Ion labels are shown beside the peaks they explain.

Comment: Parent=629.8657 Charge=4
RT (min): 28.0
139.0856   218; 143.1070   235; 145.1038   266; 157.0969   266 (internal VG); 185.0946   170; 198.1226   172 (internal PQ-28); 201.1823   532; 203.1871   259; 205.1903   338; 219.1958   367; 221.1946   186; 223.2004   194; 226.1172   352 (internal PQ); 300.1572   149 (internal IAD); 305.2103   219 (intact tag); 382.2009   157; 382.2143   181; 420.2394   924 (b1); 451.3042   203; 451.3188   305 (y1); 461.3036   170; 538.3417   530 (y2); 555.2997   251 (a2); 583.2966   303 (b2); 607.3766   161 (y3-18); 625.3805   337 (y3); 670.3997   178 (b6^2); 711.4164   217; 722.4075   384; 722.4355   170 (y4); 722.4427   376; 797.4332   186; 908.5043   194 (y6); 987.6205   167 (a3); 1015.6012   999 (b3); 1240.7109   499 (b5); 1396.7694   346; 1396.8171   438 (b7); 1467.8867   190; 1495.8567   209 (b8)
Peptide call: [iTRAQ8plex]-DYK[iTRAQ8plex]PQVGVIADPSSK[iTRAQ8plex]
Conf.: 99%
Mods: an iTRAQ 8-plex tag on the N-terminus, an iTRAQ 8-plex tag on K3 and an iTRAQ 8-plex tag on K15
Calculated mass: 2515.4414 Da
Precursor mass error: -3.1 ppm
Explained intensity: 57%
Backbone bonds with an ion: 12 of 14
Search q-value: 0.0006
Protein match: Collagen type XII alpha 1 chain (COL12A1, A0ABI7XGY5)
Residues: 2602-2616
Precursor neutral mass: 2515.434 Da

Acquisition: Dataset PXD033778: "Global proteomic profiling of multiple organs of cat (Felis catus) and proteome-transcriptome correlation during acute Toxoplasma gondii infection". The sample comes from Felis catus. Recorded for this sample: time: 7 days post-infection. The sample was digested using trypsin. Spectrometer: TripleTOF 5600.